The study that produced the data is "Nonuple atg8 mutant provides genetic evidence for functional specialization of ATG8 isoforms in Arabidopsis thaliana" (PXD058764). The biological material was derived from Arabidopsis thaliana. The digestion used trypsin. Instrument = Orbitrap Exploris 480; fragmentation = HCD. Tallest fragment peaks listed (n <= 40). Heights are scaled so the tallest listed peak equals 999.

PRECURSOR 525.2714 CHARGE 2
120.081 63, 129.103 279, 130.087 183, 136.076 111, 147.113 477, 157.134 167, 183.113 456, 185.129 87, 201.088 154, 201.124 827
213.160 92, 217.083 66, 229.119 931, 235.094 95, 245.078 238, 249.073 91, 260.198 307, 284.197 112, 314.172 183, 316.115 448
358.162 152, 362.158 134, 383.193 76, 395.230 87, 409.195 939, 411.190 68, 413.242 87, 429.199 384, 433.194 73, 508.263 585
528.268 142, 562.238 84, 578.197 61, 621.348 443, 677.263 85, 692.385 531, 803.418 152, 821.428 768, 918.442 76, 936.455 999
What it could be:
* LDEALVC[Methylthio]LK (prob. 99%)
Mods: methylthio (MMTS) blocking on C7; Monoisotopic mass: 1048.5297 Da; Precursor error: -1.4 ppm; Explained intensity: 89%; Measured neutral mass: 1048.528 Da
Fragment assignments:
129.103: y1-H2O
130.087: y1-NH3
147.113: y1
157.134: int. AL-CO
185.129: int. AL
201.088: int. EA
201.124: a2
213.160: int. LV
217.083: int. DE-CO
229.119: b2
245.078: int. DE
249.073: int. VC[Methylthio]
260.198: y2
284.197: int. ALV
314.172: int. EAL
316.115: int. DEA
358.162: b3
362.158: int. LVC[Methylthio]
409.195: y3
411.190: b4-H2O
413.242: int. EALV
429.199: b4
433.194: int. ALVC[Methylthio]
508.263: y4
621.348: y5
692.385: y6
803.418: y7-H2O
821.428: y7
918.442: y8-H2O
936.455: y8